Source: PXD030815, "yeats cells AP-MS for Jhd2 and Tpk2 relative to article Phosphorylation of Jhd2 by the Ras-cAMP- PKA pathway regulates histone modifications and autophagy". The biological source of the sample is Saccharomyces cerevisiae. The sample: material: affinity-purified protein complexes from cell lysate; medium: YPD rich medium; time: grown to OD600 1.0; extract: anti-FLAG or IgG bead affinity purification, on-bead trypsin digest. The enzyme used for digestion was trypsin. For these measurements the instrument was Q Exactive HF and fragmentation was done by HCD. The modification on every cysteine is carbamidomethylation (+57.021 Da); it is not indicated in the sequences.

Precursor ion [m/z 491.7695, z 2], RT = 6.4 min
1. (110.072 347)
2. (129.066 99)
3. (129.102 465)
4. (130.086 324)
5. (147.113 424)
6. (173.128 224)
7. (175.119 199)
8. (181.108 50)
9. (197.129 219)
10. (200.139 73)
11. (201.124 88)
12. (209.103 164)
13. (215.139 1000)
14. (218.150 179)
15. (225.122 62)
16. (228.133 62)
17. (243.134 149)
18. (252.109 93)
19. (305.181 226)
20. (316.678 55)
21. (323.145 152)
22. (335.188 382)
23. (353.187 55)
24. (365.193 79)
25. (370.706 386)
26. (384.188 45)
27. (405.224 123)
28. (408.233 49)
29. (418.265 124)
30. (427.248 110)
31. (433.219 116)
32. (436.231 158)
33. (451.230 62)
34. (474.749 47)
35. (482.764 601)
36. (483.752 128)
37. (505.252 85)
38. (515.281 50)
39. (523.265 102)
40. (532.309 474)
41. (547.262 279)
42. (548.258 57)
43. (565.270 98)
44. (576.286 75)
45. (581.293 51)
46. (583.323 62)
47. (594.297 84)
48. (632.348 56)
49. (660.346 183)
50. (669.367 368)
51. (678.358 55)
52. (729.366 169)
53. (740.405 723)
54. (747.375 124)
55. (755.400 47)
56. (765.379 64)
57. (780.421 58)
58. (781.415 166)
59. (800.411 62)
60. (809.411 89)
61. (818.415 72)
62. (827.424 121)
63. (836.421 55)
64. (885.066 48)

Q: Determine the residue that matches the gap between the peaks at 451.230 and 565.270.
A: For a gap of 114.040, the match is asparagine (N), with residue mass 114.043.

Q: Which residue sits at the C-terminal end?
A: Residue: lysine (K).

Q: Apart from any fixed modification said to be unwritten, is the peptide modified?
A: No, nothing to report.

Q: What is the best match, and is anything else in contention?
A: EIAHNISAK
How sure: 0.99

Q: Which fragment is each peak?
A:
  110.072 imm. H
  129.102 y1-18
  130.086 y1-17
  147.113 y1
  181.108 int(AH-28)
  200.139 y2-18
  201.124 y2-17
  209.103 int(AH)
  215.139 a2
  218.150 y2
  225.122 b2-18
  228.133 int(NI)
  243.134 b2
  252.109 int(HN)
  305.181 y3
  323.145 int(AHN)
  335.188 y6^2
  365.193 int(HNI)
  370.706 y7^2
  418.265 y4
  427.248 y8^2
  433.219 b4-18
  436.231 int(IAHN)
  451.230 b4
  482.764 precursor-18^2
  515.281 y5-17
  532.309 y5
  547.262 b5-18
  565.270 b5
  660.346 b6-18
  669.367 y6
  678.358 b6
  740.405 y7
  747.375 b7-18
  818.415 b8-18
  836.421 b8

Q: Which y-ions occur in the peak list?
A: y1, y2, y3, y4, y5, y6, y7 and y8.

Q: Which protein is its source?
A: Large ribosomal subunit protein eL32 (RPL32, P38061), residues 95 to 103.